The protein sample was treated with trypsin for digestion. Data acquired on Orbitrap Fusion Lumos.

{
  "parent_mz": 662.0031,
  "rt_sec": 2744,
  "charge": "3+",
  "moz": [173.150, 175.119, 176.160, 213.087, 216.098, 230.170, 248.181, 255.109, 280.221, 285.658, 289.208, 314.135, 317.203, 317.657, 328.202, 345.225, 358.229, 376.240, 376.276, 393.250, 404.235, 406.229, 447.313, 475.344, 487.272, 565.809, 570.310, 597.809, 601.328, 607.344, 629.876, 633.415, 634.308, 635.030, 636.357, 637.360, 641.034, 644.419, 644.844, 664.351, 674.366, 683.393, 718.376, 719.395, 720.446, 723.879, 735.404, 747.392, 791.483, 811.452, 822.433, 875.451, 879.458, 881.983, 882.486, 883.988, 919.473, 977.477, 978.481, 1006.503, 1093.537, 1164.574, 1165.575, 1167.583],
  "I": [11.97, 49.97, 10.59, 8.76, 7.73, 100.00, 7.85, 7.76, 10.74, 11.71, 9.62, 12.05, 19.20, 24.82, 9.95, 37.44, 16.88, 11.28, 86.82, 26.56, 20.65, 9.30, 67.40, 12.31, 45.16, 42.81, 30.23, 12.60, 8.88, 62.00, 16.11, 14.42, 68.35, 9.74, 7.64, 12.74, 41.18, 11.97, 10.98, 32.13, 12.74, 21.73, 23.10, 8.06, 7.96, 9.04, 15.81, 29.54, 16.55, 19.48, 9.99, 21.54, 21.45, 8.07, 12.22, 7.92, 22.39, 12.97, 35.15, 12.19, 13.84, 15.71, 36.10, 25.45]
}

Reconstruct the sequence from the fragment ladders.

Converting the precursor at m/z 662.0031 (3+) to neutral mass gives 1982.987 Da.

Series: y; read from: C-terminus; start: water plus a proton (19.018):
y1 376.276: +357.258 = K(+229.16)
y2 447.313: +71.037 = A
y3 607.344: +160.031 = C(+57.02)
y4 735.404: +128.060 = Q
y5 822.433: +87.029 = S
y6 879.458: +57.025 = G
The gap from the last y ion to the whole peptide (MH+) is 1104.54, which corresponds to unidentified residues

Reading from the N-terminal end, the b series starts at a proton (1.007):
b1 358.229: +357.222 = Q with the terminal +229.16
b2 487.272: +129.043 = E
b3 634.308: +147.036 = M(+15.99)
b4 747.392: +113.084 = L/I
b5 875.451: +128.059 = Q

The complement of y 879.458 lies 230.09 from b 875.451: possibly E + T, or M + V

From these steps alone: [+229.1629]-QEM[+15.9949]LQ(230.09 Da)GSQC[+57.0215]AK[+229.1629]. Read L as L or I.

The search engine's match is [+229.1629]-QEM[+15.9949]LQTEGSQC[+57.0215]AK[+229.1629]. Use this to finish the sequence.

230.09 = TE (calculated 230.090)
The whole peptide comes to 1982.981 Da, against 1982.987 measured.

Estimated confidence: very strong, 99%
Fragment assignments: [(376.28, "y1"), (447.31, "y2"), (607.34, "y3"), (735.40, "y4"), (822.43, "y5"), (879.46, "y6"), (358.23, "b1"), (487.27, "b2"), (634.31, "b3"), (747.39, "b4"), (875.45, "b5"), (718.38, "y4-NH3"), (570.31, "b3-CH4SO"), (683.39, "b4-CH4SO"), (811.45, "b5-CH4SO"), (719.40, "a4"), (230.17, "intact tag")]